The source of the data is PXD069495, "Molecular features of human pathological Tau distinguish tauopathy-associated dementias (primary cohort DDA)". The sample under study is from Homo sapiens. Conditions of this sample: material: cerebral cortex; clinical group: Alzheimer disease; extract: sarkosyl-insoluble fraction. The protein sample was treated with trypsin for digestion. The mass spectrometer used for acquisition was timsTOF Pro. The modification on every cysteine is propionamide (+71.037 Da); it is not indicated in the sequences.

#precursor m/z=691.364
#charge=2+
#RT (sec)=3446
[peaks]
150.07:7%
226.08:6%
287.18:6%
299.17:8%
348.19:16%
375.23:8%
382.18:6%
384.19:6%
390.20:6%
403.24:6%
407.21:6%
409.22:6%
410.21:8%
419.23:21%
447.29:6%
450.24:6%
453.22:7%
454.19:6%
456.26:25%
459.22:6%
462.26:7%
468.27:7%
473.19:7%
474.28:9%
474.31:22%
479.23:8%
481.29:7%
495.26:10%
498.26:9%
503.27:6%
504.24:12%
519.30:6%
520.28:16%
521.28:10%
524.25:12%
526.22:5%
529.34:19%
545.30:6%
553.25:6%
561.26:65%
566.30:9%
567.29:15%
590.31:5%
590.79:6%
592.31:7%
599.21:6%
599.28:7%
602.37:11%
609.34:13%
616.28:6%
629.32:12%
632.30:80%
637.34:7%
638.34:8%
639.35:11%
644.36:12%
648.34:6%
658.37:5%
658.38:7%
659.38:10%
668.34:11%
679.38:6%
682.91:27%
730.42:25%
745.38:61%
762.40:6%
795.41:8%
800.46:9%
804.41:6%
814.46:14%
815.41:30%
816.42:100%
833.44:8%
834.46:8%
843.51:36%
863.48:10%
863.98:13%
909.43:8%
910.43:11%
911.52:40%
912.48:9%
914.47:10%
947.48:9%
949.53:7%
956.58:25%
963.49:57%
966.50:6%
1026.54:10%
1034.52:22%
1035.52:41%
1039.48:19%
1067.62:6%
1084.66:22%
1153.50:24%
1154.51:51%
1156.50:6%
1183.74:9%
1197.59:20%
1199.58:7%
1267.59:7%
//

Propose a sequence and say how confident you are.
LAYAFALAGNQDK
Confidence: 99%

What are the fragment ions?
390.20	y3
504.24	y4
561.26	y5
632.30	y6
745.38	y7
816.42	y8
963.49	y9
1034.52	y10
1197.59	y11
348.19	b3
419.23	b4
566.30	b5
637.34	b6
590.79	y11-NH3^2
609.34	a6
403.24	int. AFAL

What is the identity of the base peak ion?
mz=816.42; ion=y8; description=the last 8 residues (ALAGNQDK), charge 1+

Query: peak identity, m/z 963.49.
The m/z 963.49 peak is y9, meaning the last 9 residues (FALAGNQDK), charge 1+.